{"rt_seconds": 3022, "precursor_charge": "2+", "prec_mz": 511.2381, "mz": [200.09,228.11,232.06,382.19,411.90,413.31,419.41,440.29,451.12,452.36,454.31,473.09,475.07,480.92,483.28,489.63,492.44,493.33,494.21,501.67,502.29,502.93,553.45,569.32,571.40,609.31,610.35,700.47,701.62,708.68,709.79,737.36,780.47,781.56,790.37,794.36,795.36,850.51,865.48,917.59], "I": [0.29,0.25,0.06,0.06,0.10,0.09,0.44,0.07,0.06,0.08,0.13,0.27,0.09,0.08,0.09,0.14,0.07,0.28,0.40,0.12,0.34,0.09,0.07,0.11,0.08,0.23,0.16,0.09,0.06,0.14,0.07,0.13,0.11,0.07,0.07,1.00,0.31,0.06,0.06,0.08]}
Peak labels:
mz,ion
200.09,a2
228.11,b2
232.06,y2
413.31,b4
454.31,y8++
494.21,y4
502.29,parent-H2O++
609.31,y5
737.36,y6
790.37,b7
794.36,y7
795.36,y7 13C
Call: NLGQDFDGR [0.99]
Formula: C42H64N14O16
Calculated monoisotopic mass: 1020.4625 Da
Explained intensity: 51%
Bond coverage: 6 of 8
Protein's organism: Myxococcus xanthus

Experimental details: The biological source of the sample is Myxococcus xanthus DK 1622. Recorded for this sample: strain: DK1622; material: colony cells from interaction zone; medium: CTT agar (1.5%); pairing: wild type with wild type (non-boundary); genotype: wild type. Enzymatic digestion was performed using trypsin. Peptides were fragmented with CID and the spectra were recorded on LTQ Orbitrap Velos. Expect fragment mass errors of up to 0.5 m/z.